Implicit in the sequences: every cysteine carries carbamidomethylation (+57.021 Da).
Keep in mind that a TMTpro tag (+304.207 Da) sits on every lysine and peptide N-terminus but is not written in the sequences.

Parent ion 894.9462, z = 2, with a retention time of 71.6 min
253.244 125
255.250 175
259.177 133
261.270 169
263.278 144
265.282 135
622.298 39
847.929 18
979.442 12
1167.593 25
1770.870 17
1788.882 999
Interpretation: DSDPMETEEK - 60%
Fragment assignments: 622.30 (b(3)) | 979.44 (b(6)) | 1167.59 (y(7)) | 1788.88 (p)

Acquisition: The sample was sourced from Cricetulus griseus. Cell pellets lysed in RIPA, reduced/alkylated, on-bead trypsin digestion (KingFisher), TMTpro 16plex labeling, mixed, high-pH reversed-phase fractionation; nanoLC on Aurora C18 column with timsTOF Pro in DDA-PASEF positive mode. The proteins were cleaved with trypsin. For these measurements the instrument was timsTOF Pro.